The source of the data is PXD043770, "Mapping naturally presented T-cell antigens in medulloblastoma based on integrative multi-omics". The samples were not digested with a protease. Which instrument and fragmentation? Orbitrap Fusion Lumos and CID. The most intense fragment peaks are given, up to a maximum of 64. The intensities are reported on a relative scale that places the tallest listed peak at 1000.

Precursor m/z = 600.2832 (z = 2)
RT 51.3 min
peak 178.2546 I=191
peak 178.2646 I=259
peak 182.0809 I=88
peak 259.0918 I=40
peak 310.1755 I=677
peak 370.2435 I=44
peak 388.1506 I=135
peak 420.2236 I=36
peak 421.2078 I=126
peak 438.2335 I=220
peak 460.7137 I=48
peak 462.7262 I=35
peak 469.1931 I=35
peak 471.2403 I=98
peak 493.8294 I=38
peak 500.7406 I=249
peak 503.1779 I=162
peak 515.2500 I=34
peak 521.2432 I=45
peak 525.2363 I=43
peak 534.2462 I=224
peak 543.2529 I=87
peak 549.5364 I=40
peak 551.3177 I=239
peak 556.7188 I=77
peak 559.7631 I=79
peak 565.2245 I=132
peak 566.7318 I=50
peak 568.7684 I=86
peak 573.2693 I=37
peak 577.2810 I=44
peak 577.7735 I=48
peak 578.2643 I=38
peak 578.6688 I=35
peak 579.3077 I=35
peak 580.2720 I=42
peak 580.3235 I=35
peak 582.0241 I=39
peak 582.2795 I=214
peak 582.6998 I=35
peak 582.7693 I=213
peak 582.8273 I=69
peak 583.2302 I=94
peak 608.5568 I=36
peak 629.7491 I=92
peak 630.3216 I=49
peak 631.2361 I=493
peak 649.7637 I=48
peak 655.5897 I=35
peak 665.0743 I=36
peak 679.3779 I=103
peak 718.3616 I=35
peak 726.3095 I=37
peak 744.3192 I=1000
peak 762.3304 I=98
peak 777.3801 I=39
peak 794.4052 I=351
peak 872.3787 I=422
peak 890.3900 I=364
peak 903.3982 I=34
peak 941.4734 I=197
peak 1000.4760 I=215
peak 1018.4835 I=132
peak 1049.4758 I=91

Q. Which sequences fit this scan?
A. EEFDQLQKY
Confidence in the match: 0.99

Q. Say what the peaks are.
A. b6-H2O 744.32, y2 310.18, b5-H2O 631.24, b7-H2O 872.38, b7 890.39, y6 794.41, b8-H2O++ 500.74, y4 551.32, y3 438.23, b8-H2O 1000.48, y7 941.47, b4-H2O 503.18, b3-H2O 388.15, b8 1018.48, y3-NH3 421.21, y5 679.38, y7++ 471.24, b6 762.33, y1 182.08, int. LQK 370.24, b2 259.09, y6-NH3 777.38, y3-H2O 420.22, y7-NH3++ 462.73

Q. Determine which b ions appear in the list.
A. b2, b6, b7 and b8.

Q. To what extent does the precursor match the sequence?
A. The theoretical value, m/z 600.2826, yields a relative error of +1.0 ppm.

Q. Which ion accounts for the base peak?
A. The annotation at m/z 744.3192 is b6-H2O, which stands for the first 6 residues (EEFDQL), charge 1+ after loss of water.

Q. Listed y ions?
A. y1, y2, y3, y4, y5, y6 and y7.